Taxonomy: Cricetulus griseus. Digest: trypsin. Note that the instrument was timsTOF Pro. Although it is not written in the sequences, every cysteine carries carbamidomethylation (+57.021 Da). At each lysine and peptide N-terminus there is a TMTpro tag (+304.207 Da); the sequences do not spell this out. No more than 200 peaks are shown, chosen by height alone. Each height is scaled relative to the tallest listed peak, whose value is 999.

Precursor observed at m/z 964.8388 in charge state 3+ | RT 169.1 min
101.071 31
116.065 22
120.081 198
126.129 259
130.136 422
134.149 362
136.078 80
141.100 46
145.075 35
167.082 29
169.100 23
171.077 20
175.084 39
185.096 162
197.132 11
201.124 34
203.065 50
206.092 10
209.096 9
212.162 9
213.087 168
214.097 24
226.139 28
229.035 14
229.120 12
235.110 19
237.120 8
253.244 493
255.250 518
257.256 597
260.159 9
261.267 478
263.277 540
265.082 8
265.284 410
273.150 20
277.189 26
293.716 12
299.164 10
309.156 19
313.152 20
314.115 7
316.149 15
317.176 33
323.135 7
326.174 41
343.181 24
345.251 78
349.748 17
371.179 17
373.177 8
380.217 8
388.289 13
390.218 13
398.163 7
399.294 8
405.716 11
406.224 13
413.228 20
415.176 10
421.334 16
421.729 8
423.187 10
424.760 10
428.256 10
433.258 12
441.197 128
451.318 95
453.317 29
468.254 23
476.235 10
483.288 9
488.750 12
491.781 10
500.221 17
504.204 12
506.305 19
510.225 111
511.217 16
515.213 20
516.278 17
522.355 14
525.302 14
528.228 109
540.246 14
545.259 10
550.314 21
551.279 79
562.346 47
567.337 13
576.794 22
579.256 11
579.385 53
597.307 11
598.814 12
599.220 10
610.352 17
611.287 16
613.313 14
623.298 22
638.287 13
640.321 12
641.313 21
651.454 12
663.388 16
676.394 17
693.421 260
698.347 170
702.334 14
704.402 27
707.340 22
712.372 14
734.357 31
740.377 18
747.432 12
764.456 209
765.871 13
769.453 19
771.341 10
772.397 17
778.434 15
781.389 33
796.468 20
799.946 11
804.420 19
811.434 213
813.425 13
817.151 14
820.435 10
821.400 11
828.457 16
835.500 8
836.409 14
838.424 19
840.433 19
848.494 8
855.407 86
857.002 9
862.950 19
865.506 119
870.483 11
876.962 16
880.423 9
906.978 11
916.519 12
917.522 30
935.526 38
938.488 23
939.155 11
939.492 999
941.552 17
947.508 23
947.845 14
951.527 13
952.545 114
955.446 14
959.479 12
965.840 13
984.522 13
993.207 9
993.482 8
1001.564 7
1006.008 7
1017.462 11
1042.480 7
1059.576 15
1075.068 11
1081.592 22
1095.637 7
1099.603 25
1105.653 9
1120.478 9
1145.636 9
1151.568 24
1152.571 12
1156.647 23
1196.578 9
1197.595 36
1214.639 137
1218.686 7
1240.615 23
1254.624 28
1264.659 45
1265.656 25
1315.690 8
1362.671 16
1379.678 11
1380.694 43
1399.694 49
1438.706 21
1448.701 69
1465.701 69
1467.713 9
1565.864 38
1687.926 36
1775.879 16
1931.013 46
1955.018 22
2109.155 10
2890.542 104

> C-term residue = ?
K (lysine).

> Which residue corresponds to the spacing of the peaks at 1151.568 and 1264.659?
gap=113.091; residue=leucine or isoleucine (L/I); residue mass=113.084

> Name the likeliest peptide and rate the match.
DMFLQPDLDSLVDFSTANQK
Confidence in the match: 0.99

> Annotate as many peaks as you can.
{"451.318": "y1", "579.385": "y2", "693.421": "y3", "764.456": "y4", "865.506": "y5", "433.258": "y5++", "952.545": "y6", "1099.603": "y7", "550.314": "y7++", "1214.639": "y8", "551.279": "b2", "698.347": "b3", "811.434": "b4", "939.492": "b5", "1151.568": "b7", "1264.659": "b8", "1379.678": "b9", "562.346": "y2-NH3", "676.394": "y3-NH3", "747.432": "y4-NH3", "848.494": "y5-NH3", "935.526": "y6-NH3", "468.254": "y6-NH3++", "1081.592": "y7-H2O", "1197.595": "y8-NH3", "598.814": "y8-H2O++", "862.950": "y13-NH3++", "1362.671": "b9-NH3", "1448.701": "b10-H2O", "1775.879": "b13-H2O", "316.149": "int. LDS", "441.197": "int. PDLD", "528.228": "int. PDLDS", "641.313": "int. PDLDSL", "101.071": "Q immonium", "120.081": "F immonium", "126.129": "reporter", "130.136": "reporter", "134.149": "reporter", "1152.571": "b7 13C", "1265.656": "b8 13C"}

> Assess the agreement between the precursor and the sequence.
The m/z calculates to 964.8363, so the error is +2.5 ppm.

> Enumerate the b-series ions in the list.
b2, b3, b4, b5, b7, b8 and b9.